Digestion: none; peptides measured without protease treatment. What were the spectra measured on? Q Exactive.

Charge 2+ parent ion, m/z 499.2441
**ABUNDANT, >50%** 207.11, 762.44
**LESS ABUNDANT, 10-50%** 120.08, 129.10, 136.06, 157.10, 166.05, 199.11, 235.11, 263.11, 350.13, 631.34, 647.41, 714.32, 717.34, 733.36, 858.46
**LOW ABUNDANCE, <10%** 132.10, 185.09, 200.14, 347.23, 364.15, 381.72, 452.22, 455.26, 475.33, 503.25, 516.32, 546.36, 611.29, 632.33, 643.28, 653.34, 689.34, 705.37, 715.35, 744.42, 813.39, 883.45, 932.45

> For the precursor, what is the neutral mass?
With 1.00728 as the proton mass, (m/z − 1.00728) × 2 = 996.474 Da.

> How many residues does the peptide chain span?
It has 10 residues.

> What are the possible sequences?
SPVAGVHSPM[+15.9949] - 99%

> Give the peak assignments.
166.05 → y1
263.11 → y2
350.13 → y3
643.28 → y6
714.32 → y7
813.39 → y8
185.09 → b2
199.11 → y2-CH4SO
157.10 → a2
Probable co-eluting peptide: SFDTAKSKL (2+, m/z 498.77): y1 132.10, b2 235.11, y3 347.23, y4 475.33, y5 546.36, y6 647.41, y7 762.44